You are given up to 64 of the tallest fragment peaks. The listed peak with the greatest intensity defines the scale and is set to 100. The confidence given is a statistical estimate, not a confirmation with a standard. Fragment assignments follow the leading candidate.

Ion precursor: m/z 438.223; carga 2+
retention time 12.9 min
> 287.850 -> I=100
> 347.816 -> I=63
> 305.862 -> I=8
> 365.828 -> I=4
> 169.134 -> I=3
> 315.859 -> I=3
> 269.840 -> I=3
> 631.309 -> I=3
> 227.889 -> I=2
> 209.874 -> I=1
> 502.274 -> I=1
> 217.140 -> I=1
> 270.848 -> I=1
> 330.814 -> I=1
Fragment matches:
217.140,a2
502.274,y5
631.309,y6
ID: LMEQAGAR
Est. probability: 90%
Chemical formula: C35H62N12O12S; Bond coverage: 2 of 7; Species: Corynebacterium glutamicum; Precursor neutral mass: 874.431 Da; Order not shown by the fragments: L1-M2, Q4-R8

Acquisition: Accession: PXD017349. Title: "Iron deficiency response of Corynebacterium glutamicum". The sample comes from Corynebacterium glutamicum ATCC 13032. Sample details: strain: ATCC 13032; genotype: wild type; material: cells; medium: glucose minimal medium; time: late exponential phase; treatment: regular iron; dose: 36 µM iron. The peptides result from digestion with trypsin. Instrument = TripleTOF 6600.